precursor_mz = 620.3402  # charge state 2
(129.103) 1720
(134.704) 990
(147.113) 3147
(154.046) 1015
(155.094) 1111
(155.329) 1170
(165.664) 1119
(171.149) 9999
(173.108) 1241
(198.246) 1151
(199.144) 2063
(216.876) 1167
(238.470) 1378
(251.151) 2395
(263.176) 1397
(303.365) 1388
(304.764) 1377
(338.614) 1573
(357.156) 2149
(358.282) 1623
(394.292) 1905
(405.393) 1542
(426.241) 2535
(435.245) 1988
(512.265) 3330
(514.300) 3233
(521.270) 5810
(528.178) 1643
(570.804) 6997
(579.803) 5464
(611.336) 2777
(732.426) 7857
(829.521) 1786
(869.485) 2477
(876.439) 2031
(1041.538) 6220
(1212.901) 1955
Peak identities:
- 147.113: y1
- 732.426: y8
- 869.485: y9
- 435.245: y9 2+
- 1041.538: y11
- 521.270: y11 2+
- 570.804: y12 2+
- 199.144: b2
- 129.103: y1-H2O
- 426.241: y9-H2O 2+
- 512.265: y11-H2O 2+
- 171.149: a2
- 611.336: precursor-H2O 2+
Peptide call: VVGDHTAAATGLK - 90%
Molecular formula: C53H90N16O18
Calculated monoisotopic mass: 1238.6619 Da
Error: +3.2 ppm
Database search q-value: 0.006
From protein: Nucleoid-structuring protein H-NS (THSYN_10955, A0A2K8U7M2)
Protein positions: 82-94
Measured neutral mass: 1238.666 Da
Order taken from the database: G3-D4, T6-L12

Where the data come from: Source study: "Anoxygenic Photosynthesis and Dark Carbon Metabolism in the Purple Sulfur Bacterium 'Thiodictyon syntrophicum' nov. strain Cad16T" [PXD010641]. The sample material stems from Candidatus Thiodictyon syntrophicum str. Cad16. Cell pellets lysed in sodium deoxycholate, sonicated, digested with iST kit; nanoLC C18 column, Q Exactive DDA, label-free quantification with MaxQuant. Recorded for this sample: strain: Cad16T; genome: GCA_002813775.1; material: cells from in situ dialysis bag culture; medium: autotrophic Pfennig's medium II; setting: Lake Cadagno chemocline, in situ. Cleaved with trypsin. The instrument in this experiment was Q Exactive; ions were fragmented by HCD.